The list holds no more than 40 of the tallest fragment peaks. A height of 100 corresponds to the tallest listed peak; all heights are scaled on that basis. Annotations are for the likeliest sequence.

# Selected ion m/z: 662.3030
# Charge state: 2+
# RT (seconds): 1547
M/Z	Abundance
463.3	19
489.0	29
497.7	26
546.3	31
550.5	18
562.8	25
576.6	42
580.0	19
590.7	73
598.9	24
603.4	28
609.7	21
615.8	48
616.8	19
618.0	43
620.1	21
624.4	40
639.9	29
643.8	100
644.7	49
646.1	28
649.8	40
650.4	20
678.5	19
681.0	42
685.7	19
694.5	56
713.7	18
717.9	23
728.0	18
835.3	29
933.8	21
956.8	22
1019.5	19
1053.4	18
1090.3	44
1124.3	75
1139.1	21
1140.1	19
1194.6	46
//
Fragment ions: 835.3 = y(8) | 1053.4 = y(10) | 1124.3 = y(11) | 562.8 = y(11)^2 | 489.0 = b(5) | 620.1 = b(6) | 1019.5 = b(10) | 1090.3 = b(11)
Best candidate: AQASMMQAEAASK (prob. 99%)
Modifications: none
Monoisotopic mass: 1322.5959 Da
Share of listed intensity explained: 20%
Bonds covered: 6 of 12
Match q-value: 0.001
Organism: Desulfovibrio falkowii
Precursor neutral mass: 1322.591 Da
Order taken from the database: A1-Q2, S4-M5, Q7-A10, S12-K13

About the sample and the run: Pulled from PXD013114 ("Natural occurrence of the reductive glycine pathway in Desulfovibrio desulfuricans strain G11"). The sample comes from Desulfovibrio falkowii. Tests whether Desulfovibrio desulfuricans strain G11 fixes CO2 through the reductive glycine pathway. Label-free proteomes of cells grown autotrophically (H2/CO2/sulphate) were compared with cells grown heterotrophically with added acetate (acetate/H2/CO2/sulphate), in biological replicates; only two heterotrophic runs are in this set. Sample conditions: strain: G11 (DSM 7057); material: cells; medium: heterotrophic (acetate/H2/CO2/sulphate); time: late exponential phase. Digestion was done with trypsin. The peptide ions were fragmented by CID; the mass spectrometer was LTQ Orbitrap. The fragment scans are low resolution (about ±0.5 m/z).